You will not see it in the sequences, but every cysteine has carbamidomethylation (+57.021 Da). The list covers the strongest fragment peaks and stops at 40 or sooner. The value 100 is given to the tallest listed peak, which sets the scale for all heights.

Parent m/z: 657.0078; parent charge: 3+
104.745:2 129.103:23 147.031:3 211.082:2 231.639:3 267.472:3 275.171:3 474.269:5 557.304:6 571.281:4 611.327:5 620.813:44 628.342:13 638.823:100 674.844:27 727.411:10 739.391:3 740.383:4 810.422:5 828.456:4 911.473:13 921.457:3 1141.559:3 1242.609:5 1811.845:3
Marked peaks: 275.171 (y3) | 474.269 (y5) | 611.327 (y6) | 739.391 (y7) | 810.422 (y8) | 911.473 (y9) | 1141.559 (y11) | 571.281 (y11^2+) | 1242.609 (y12) | 557.304 (b7) | 628.342 (b8) | 727.411 (b9) | 828.456 (b10) | 129.103 (y1-H2O)
Candidate: KSGAAAAAVTTETAQHAQGAK [very strong, 99%]
PTMs: none; Chemical formula: C81H137N27O30; Theoretical neutral mass: 1968.0025 Da; Intensity explained: 34%; Backbone bonds with an ion: 10 of 20

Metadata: Biological source: Homo sapiens. Sample conditions: material: kidney tissue; method: LC-MS/MS, Q Exactive HF. MS2 fragmentation method: HCD.